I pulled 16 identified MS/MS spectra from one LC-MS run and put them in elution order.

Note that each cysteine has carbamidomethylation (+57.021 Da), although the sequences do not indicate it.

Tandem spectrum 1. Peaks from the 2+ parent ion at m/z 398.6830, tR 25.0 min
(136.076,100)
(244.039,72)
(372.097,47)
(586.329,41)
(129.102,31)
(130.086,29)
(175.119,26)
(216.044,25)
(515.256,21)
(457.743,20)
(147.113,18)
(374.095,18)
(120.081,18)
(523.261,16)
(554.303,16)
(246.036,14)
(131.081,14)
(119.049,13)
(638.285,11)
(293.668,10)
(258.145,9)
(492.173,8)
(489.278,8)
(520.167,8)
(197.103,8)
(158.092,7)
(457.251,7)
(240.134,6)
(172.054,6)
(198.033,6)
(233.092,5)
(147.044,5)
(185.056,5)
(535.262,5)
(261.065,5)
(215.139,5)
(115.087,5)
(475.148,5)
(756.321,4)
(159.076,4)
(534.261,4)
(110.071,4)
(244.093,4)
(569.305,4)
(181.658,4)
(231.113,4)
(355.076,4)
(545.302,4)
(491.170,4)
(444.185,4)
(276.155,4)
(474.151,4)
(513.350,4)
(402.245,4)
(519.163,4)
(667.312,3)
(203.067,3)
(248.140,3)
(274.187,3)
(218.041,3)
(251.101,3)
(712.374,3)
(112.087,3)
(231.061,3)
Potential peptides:
1) SADGSFGR: highly likely
Monoisotopic mass: 795.3511 Da
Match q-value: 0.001
From protein: Possible conserved membrane or secreted protein (Rv2969c, O33272)
Peaks accounted for:
ion	m/z
y1	175.119
imm F	120.081
y5	523.261
a2	131.081
y6	638.285
y1-NH3	158.092
b2	159.076
imm R-NH3	112.087

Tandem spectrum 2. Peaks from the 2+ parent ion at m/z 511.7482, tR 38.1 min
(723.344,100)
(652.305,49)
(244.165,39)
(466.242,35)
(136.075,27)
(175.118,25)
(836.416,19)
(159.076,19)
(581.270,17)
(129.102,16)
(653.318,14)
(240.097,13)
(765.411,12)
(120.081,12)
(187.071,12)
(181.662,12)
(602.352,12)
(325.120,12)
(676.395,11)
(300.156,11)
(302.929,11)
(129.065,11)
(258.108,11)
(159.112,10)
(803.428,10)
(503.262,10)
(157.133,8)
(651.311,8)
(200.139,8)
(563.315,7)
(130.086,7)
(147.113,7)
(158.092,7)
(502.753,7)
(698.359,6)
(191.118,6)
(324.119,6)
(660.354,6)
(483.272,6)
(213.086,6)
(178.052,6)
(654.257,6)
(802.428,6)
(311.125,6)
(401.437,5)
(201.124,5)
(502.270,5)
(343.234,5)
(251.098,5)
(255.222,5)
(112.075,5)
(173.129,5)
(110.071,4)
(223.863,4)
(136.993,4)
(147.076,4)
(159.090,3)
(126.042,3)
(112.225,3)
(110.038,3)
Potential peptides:
1) DAIAADYQR: almost certain
Monoisotopic mass: 1021.4829 Da
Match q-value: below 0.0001
From protein: Valine--pyruvate aminotransferase (aspB, P96847)
Peaks accounted for:
ion	m/z
y6	723.344
y5	652.305
y3	466.242
imm Y	136.075
y1	175.118
y7	836.416
a2	159.076
y4	581.270
b2	187.071
b3	300.156
AAD internal	258.108
y1-NH3	158.092

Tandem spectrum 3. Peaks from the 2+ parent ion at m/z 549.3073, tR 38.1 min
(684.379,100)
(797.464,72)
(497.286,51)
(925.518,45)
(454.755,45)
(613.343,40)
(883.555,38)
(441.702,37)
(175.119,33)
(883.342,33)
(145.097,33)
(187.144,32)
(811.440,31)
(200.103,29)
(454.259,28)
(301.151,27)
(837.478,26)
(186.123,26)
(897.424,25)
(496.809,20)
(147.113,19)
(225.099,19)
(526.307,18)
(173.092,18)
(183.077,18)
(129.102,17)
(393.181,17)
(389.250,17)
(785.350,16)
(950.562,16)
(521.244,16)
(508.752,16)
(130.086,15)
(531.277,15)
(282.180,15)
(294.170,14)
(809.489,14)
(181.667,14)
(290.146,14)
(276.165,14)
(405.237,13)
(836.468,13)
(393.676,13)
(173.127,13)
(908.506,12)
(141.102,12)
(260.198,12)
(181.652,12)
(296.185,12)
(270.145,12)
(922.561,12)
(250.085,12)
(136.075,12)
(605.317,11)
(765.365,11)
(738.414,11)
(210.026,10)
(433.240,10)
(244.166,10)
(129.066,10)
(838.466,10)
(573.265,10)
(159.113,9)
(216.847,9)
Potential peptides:
1) TAQLASHLTR: almost certain
Monoisotopic mass: 1096.5989 Da
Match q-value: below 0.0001
From protein: Probable fatty-acid-CoA ligase FadD5 (Fatty-acid-CoA synthetase) (Fatty-acid-CoA synthase) (fadD5, O07411)
Peaks accounted for:
ion	m/z
y6	684.379
y7	797.464
y8	925.518
y8-NH3^2+	454.755
y5	613.343
y1	175.119
a2	145.097
y8-H2O^2+	454.259
b3	301.151
y4	526.307
b2	173.092
y3	389.250
y2	276.165
y8-NH3	908.506

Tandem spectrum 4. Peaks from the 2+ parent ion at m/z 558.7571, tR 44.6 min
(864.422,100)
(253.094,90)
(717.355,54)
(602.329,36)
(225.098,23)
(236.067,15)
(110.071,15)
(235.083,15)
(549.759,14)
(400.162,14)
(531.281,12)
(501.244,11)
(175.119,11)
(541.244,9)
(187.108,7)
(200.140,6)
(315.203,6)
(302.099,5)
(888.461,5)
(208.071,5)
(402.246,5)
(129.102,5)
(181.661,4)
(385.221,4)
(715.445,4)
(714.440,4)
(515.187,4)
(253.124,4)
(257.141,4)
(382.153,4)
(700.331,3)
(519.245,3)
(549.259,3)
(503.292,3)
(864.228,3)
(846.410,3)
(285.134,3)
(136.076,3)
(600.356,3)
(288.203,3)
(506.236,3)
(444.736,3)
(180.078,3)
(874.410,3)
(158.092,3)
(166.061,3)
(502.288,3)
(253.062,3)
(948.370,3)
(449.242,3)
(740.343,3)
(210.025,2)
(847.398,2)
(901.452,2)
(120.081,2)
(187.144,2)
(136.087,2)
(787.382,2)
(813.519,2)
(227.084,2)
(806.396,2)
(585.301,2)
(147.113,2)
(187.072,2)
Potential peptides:
1) DHFDAENLR: almost certain
Monoisotopic mass: 1115.4996 Da
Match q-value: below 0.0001
From protein: Putative Rieske 2Fe-2S iron-sulfur protein Rv3818 (Rv3818, P9WH21)
Peaks accounted for:
ion	m/z
y7	864.422
b2	253.094
y6	717.355
y5	602.329
a2	225.098
imm H	110.071
b2-H2O	235.083
b3	400.162
y8^2+	501.244
y1	175.119
y3	402.246
y3-NH3	385.221
b4	515.187
y4-H2O^2+	257.141
b3-H2O	382.153
y6-NH3	700.331
y7-H2O	846.410
HF internal	285.134
y2	288.203
y1-NH3	158.092
y7-NH3	847.398
imm F	120.081
y5-NH3	585.301
DA internal	187.072

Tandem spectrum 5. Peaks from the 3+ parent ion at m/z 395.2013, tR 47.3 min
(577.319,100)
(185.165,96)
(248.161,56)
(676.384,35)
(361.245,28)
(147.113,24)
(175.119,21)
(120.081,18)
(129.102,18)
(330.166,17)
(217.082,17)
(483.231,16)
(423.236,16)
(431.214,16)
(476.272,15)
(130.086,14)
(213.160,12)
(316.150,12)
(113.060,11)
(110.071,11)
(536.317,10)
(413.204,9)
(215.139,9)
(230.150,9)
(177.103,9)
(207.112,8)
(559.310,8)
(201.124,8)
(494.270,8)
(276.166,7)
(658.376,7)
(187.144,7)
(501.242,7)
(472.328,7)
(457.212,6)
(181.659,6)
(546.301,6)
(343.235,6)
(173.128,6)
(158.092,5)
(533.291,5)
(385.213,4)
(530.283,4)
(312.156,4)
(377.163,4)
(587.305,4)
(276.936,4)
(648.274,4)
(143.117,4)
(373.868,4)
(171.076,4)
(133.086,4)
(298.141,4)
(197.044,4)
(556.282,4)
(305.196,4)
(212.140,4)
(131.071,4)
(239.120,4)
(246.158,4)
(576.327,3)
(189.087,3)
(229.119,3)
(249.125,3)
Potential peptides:
1) DRGATM(ox)IFTR: highly likely
Monoisotopic mass: 1182.5815 Da
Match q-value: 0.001
From protein: RNA helicase (rhlE, O05855)
Peaks accounted for:
ion	m/z
y1	175.119
imm F	120.081
b5-H2O	483.231
y3	423.236
y4	536.317
y2	276.166
b5	501.242
y1-NH3	158.092
b6	648.274
prec-CH4SO^3+	373.868
Further peaks fit a co-eluting peptide: LVTDLTK, 2+, precursor 395.24. Ions: y1 147.113, b2 213.160, y2 248.161, y3 361.245, y4 476.272, y5 577.319, y6 676.384

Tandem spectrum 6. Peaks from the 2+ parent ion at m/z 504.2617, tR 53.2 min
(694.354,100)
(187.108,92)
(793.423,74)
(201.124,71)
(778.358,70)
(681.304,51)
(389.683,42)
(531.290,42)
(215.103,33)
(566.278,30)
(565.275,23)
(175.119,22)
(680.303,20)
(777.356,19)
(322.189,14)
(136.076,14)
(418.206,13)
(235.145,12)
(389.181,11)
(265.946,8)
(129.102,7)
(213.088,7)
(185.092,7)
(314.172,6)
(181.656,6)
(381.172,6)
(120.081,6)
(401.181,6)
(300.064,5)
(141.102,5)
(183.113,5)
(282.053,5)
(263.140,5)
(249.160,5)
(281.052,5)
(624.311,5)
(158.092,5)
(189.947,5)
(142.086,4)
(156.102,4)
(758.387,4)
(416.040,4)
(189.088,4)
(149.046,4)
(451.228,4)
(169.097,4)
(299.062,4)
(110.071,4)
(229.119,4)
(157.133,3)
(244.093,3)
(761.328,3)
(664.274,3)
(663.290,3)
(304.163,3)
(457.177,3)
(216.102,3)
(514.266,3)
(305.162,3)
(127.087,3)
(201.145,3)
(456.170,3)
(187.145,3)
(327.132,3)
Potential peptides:
1) DVVYLNER: almost certain
Monoisotopic mass: 1006.5084 Da
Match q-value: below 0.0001
From protein: Sensor-like histidine kinase SenX3 (senX3, P9WGK5)
Peaks accounted for:
ion	m/z
y5	694.354
a2	187.108
y6	793.423
y4	531.290
b2	215.103
y1	175.119
imm Y	136.076
y3	418.206
VY-CO internal	235.145
b3	314.172
y3-NH3	401.181
VY internal	263.140
y1-NH3	158.092
NE internal	244.093
y2	304.163
y4-NH3	514.266

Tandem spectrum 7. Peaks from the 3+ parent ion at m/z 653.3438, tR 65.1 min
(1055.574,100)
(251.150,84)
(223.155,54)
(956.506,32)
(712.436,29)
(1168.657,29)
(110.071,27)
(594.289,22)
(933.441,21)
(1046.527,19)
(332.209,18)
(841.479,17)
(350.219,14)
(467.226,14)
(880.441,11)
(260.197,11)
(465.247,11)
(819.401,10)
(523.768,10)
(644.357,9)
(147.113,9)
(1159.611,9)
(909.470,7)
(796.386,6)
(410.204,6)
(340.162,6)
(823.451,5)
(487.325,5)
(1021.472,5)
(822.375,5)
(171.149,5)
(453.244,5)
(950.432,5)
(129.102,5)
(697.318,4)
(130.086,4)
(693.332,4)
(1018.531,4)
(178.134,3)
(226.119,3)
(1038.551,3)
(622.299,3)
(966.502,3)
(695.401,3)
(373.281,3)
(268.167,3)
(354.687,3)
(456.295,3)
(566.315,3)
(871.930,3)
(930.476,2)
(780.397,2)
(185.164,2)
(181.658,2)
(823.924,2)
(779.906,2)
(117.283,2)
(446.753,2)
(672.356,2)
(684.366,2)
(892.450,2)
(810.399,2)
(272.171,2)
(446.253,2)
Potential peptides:
1) VVNSSQGGGSKDTWVLAPR: highly likely
Monoisotopic mass: 1957.0017 Da
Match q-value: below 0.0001
From protein: Uncharacterized protein Rv2411c (Rv2411c, P9WLA9)
Peaks accounted for:
ion	m/z
y17^2+	880.441
a2	171.149
b14-H2O^2+	693.332
y4	456.295
y17-NH3^2+	871.930
y15^2+	779.906
y13^2+	672.356
b18^2+	892.450
y2	272.171
Further peaks fit a co-eluting peptide: HLVDEPQNLIK, 2+, precursor 653.36. Ions: y1 147.113, b2 251.150, y2 260.197, b3 350.219, y3 373.281, b4 465.247, y4 487.325, b5 594.289, y6 712.436, b7 819.401, y7 841.479, b8 933.441, y8 956.506, b9 1046.527, y9 1055.574, b10 1159.611, y10 1168.657

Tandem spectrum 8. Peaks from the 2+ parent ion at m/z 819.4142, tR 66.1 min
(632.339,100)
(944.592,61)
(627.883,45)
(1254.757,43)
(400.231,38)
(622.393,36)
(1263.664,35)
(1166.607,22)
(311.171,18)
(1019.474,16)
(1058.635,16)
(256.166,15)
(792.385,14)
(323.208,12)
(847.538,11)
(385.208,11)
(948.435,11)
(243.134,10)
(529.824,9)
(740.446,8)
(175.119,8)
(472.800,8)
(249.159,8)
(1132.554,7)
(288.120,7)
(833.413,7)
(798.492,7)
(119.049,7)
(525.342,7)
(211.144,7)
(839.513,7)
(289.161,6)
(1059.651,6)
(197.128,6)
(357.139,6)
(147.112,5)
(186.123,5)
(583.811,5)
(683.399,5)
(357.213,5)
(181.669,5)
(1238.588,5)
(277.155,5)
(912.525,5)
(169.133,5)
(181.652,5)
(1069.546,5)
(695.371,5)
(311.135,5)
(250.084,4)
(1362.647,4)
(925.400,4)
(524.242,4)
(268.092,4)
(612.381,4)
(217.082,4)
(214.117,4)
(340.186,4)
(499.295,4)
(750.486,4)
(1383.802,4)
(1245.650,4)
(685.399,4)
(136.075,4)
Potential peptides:
1) ESSAPPDDVQLVPGAR: almost certain
Monoisotopic mass: 1636.8057 Da
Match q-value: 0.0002
From protein: Probable peptidoglycan biosynthesis protein MviN (mviN, P9WJK3)
Peaks accounted for:
ion	m/z
y12^2+	632.339
y4	400.231
y12	1263.664
y11	1166.607
y7	740.446
y1	175.119
y8	839.513
b4-H2O	357.139
y11^2+	583.811
b12	1238.588
y10	1069.546
y6	612.381
b2	217.082
y5	499.295
y12-H2O	1245.650
Further peaks fit a co-eluting peptide: AALEPVNPPKPPPAIK, 2+, precursor 819.98. Ions: y1 147.112, b3 256.166, b4 385.208, y5 525.342, y6 622.393, b7 695.371, y7 750.486, y8 847.538, y9 944.592, y10 1058.635, y12 1254.757, y13 1383.802

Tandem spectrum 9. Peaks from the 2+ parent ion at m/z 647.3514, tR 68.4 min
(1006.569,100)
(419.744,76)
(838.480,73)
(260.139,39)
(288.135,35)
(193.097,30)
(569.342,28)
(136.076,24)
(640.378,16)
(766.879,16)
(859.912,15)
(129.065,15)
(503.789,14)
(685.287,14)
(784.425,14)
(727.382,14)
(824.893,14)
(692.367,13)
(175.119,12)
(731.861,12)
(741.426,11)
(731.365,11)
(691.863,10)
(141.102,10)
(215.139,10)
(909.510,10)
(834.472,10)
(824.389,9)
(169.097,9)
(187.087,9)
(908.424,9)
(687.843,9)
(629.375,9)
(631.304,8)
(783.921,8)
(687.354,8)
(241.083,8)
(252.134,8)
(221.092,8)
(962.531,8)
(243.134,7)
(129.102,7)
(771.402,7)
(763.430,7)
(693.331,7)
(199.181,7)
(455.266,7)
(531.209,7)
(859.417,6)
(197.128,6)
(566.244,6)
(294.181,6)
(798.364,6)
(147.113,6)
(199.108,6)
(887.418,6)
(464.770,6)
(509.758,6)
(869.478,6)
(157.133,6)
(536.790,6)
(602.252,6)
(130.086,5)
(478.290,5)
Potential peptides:
1) TWPAPTAPTPVR: almost certain
Monoisotopic mass: 1292.6877 Da
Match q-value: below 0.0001
From protein: 3-phosphoshikimate 1-carboxyvinyltransferase (aroA, P9WPY5)
Peaks accounted for:
ion	m/z
y10	1006.569
y8^2+	419.744
y8	838.480
a2	260.139
b2	288.135
y5	569.342
y6	640.378
y10^2+	503.789
y1	175.119
y7	741.426
PA-CO internal	141.102
y9	909.510
PA internal	169.097
y9^2+	455.266
PV internal	197.128
PT internal	199.108

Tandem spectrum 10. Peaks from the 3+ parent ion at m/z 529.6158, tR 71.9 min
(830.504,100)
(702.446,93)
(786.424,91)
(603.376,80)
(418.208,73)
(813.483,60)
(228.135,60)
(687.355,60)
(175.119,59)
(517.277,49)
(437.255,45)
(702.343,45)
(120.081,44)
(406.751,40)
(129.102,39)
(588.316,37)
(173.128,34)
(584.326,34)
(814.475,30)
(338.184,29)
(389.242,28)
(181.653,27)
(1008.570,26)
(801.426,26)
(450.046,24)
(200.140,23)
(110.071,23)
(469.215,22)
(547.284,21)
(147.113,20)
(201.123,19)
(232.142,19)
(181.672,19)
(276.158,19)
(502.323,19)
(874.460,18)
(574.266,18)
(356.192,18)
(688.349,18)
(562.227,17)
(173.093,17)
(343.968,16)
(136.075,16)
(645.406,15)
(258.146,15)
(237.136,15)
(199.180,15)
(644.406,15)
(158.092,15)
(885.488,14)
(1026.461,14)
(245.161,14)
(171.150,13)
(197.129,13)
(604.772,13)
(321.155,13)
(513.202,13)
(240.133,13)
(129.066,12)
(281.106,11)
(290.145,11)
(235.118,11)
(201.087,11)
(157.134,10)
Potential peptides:
1) KGCDLLVVNAVGEGR: almost certain
Monoisotopic mass: 1585.8246 Da
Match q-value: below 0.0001
From protein: Coenzyme A biosynthesis bifunctional protein CoaBC (coaBC, P9WNZ1)
Peaks accounted for:
ion	m/z
b7	786.424
y4	418.208
b6	687.355
y1	175.119
y5	517.277
y6	588.316
y8	801.426
y2	232.142
b5	574.266
y1-NH3	158.092
b8	885.488
Further peaks fit a co-eluting peptide: AGVQVTLLEK, 2+, precursor 529.32. Ions: b2 129.066, y1 147.113, b3 228.135, y2 276.158, b4 356.192, y3 389.242, y5 603.376, y6 702.446, y7 830.504

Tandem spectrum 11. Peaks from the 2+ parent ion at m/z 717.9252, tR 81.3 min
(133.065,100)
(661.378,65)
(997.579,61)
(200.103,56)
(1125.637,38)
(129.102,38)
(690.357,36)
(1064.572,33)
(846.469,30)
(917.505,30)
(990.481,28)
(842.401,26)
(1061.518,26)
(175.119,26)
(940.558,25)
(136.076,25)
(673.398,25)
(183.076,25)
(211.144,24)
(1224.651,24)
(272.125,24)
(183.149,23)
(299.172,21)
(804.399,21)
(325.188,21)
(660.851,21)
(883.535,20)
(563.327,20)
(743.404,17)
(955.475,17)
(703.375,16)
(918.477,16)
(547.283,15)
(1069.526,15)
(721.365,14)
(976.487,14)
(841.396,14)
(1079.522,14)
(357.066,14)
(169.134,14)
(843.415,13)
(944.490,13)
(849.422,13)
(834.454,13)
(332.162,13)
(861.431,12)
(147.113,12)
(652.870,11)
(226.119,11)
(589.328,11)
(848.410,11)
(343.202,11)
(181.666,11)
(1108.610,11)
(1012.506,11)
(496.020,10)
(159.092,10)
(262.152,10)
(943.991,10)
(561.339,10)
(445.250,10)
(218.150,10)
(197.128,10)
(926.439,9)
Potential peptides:
1) IPVQGGPIGGIAISR: almost certain
Monoisotopic mass: 1433.8354 Da
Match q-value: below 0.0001
From protein: Seven-bladed beta-propeller protein Rv1057 (Rv1057, O53405)
Peaks accounted for:
ion	m/z
y14^2+	661.378
y11	997.579
y12	1125.637
y1	175.119
y10	940.558
y7	673.398
b2	211.144
a2	183.149
GGIA internal	299.172
PVQ internal	325.188
y9	883.535
y12^2+	563.327
y14-NH3^2+	652.870
y12-NH3	1108.610
y2	262.152
Further peaks fit a co-eluting peptide: VGDVFAGTVVVSER, 2+, precursor 717.88. Ions: b3 272.125, y5 589.328, y8 846.469, y9 917.505, y10 1064.572

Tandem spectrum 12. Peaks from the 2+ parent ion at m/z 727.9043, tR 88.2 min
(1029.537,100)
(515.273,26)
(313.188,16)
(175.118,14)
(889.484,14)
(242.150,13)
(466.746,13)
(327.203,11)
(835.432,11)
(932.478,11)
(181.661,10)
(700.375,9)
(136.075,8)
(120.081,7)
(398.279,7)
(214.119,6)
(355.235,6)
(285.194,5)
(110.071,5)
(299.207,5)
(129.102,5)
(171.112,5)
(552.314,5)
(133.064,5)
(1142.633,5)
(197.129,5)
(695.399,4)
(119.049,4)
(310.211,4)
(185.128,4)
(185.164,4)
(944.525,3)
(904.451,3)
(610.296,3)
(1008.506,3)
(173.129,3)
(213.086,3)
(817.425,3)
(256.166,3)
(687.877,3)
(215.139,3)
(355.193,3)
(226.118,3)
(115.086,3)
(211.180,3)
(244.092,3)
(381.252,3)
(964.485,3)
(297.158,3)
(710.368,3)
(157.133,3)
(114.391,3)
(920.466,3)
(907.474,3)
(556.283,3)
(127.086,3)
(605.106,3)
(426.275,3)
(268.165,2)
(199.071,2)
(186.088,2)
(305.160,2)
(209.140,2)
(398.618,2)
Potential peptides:
1) VAAALPPPADYLTR: almost certain
Monoisotopic mass: 1453.7929 Da
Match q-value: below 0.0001
From protein: Putative isochorismate synthase MenF (menF, P9WFW9)
Peaks accounted for:
ion	m/z
y9	1029.537
y9^2+	515.273
b4	313.188
y1	175.118
b3	242.150
y8^2+	466.746
AAAL internal	327.203
y7	835.432
y8	932.478
imm Y	136.075
a5	398.279
AAA internal	214.119
a4	285.194
b2	171.112
y4	552.314
LT-H2O internal	197.129
AL internal	185.128
y7-H2O	817.425
AAL internal	256.166
LT internal	215.139
AL-CO internal	157.133
b5	426.275

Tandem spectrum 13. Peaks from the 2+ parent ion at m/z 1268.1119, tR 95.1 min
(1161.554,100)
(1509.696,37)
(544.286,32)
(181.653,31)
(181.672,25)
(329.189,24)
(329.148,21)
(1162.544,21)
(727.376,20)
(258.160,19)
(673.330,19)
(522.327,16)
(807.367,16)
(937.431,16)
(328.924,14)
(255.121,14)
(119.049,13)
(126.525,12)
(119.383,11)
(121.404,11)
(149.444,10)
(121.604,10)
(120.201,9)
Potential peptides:
1) WVAEQLAEVGYQPEYVESGAPGR: highly likely
Monoisotopic mass: 2534.2078 Da
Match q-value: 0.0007
From protein: Conserved protein (dapE2, L7N684)
Peaks accounted for:
ion	m/z
y11	1161.554
y14	1509.696
y6	544.286
y3	329.189
AEQ internal	329.148
b6	727.376
a2	258.160
y7	673.330

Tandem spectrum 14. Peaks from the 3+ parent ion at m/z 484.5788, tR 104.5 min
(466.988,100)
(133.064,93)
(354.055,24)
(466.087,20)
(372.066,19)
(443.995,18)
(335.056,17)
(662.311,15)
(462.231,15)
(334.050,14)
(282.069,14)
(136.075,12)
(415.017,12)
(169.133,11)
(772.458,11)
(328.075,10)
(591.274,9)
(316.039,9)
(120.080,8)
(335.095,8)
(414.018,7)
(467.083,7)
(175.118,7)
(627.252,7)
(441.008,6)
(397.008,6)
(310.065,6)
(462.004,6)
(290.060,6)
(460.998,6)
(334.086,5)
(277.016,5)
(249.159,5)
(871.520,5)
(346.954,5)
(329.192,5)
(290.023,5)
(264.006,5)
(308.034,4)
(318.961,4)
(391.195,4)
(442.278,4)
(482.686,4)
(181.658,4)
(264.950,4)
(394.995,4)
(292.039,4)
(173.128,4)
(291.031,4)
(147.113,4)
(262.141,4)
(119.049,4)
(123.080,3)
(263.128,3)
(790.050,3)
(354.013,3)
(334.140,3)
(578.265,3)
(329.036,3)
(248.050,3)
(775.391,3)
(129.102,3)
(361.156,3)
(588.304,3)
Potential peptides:
1) LMFADVLAEASER: highly likely
Monoisotopic mass: 1450.7126 Da
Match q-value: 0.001
From protein: Uncharacterized protein Rv0968 (Rv0968, P9WKL9)
Peaks accounted for:
ion	m/z
y6	662.311
y4	462.231
y5	591.274
imm F	120.080
y1	175.118
y3	391.195
b5	578.265
y7	775.391

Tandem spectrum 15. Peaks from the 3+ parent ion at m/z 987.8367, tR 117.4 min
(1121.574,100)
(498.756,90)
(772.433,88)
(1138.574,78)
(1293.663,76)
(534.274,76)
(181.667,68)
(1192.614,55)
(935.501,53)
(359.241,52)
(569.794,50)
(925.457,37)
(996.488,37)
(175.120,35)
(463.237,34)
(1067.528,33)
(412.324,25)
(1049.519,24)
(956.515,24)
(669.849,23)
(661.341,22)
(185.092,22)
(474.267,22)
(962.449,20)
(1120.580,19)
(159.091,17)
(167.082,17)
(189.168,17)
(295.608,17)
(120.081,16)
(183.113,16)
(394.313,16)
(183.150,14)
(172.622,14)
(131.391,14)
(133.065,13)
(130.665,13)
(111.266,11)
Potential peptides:
1) LPEGLTDAQAAAVTTASATAWYGLQDLAR: highly likely
Monoisotopic mass: 2960.4880 Da
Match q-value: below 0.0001
From protein: Mycocerosic acid synthase-like polyketide synthase (pks5, O53901)
Peaks accounted for:
ion	m/z
y9	1121.574
y7	772.433
b12	1138.574
y11	1293.663
y10	1192.614
y8	935.501
y3	359.241
b9	925.457
y1	175.120
b11	1067.528
b11-H2O	1049.519
y4	474.267
imm W	159.091
a2	183.150

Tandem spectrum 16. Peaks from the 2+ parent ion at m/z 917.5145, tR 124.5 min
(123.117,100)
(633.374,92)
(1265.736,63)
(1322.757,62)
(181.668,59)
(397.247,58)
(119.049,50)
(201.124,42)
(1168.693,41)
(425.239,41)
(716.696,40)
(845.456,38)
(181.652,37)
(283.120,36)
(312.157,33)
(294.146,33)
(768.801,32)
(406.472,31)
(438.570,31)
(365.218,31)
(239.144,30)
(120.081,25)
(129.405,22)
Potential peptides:
1) (pyro)-QTVISGPPLLIDELIDK: highly likely
Monoisotopic mass: 1833.0135 Da
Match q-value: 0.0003
From protein: Phenolphthiocerol/phthiocerol polyketide synthase subunit C (ppsC, P96202)
Peaks accounted for:
ion	m/z
y11^2+	633.374
y11	1265.736
y12	1322.757
a4	397.247
y10	1168.693
b4	425.239
y7	845.456
b3	312.157
b3-H2O	294.146
GPPL internal	365.218

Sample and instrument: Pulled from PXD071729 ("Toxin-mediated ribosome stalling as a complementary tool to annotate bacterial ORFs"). Sampled organism(s): Mycobacterium tuberculosis H37Rv. Protein digestion was performed with trypsin. The instrument used was Orbitrap Eclipse.